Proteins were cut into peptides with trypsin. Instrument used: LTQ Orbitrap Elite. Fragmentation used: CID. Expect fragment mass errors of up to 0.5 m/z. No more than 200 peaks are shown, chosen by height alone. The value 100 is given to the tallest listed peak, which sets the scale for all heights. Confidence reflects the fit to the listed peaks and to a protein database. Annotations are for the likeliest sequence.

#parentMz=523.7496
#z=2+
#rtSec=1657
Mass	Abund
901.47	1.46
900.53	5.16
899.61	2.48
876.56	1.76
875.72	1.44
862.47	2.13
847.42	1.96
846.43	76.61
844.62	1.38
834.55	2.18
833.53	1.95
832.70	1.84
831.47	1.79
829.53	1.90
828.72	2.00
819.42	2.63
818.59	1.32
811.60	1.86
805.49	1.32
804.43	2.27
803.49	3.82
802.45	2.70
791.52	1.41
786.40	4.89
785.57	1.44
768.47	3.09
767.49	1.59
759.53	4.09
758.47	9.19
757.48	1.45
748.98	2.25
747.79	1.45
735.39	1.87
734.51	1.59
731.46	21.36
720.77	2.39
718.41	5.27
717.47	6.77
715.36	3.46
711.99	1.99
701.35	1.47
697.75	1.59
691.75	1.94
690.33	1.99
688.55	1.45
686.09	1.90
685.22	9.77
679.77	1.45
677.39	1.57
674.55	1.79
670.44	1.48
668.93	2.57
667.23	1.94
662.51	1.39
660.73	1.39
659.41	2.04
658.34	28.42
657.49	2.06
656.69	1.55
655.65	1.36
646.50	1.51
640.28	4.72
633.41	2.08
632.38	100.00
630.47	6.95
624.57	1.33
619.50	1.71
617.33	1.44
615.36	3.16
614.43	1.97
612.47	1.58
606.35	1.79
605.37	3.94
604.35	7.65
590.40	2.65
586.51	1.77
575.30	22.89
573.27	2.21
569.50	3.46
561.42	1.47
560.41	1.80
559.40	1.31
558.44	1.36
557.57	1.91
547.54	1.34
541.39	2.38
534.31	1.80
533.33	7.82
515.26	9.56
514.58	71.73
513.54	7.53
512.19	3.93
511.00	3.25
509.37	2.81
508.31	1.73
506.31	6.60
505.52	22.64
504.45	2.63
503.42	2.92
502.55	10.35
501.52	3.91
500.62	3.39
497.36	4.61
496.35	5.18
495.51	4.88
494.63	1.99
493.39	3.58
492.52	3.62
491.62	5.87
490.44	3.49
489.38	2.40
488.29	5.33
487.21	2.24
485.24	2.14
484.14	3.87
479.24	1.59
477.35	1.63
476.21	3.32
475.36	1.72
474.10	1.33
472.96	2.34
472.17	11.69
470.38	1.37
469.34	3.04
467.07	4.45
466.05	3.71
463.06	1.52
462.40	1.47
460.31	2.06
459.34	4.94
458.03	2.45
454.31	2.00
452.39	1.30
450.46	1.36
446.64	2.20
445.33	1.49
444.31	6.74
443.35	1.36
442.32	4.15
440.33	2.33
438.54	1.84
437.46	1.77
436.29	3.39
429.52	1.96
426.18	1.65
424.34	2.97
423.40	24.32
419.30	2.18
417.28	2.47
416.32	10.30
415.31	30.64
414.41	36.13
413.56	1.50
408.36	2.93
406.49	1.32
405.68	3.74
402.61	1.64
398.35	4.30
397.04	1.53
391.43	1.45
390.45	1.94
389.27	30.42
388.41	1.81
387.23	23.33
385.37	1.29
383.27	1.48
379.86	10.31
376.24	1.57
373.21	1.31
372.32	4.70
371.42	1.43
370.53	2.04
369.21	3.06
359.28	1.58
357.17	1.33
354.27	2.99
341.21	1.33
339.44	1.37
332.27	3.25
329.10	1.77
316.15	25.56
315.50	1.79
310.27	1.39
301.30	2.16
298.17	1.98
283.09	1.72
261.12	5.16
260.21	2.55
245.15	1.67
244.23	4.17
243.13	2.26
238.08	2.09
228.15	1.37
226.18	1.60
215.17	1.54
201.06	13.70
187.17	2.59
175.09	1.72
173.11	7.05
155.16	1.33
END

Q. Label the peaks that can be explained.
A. y_2 +NK = 261.12 | y_3 +A = 332.27 | y_4 +G = 389.27 | y_5 +W = 575.30 | y_6 +G = 632.38 | y_7 +V = 731.46 | y_8 +D = 846.43 | b_2 +AE = 201.06 | b_3 +D = 316.15 | b_5 +VG = 472.17 | b_6 +W = 658.34 | b_7 +G = 715.36 | b_8 +A = 786.40 | y_6-NH3 = 615.36 | b_6-H2O = 640.28 | b_8-H2O = 768.47 | a_2 = 173.11 | a_4 = 387.23 | p-H2O^2 = 514.58 | y_4 iso1 = 390.45 | y_6 iso1 = 633.41 | b_6 iso1 = 659.41 | y_8 iso1 = 847.42

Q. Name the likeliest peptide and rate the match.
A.
1) AEDVGWGANK (confidence 99%)

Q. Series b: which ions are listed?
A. b2, b3, b5, b6, b7 and b8.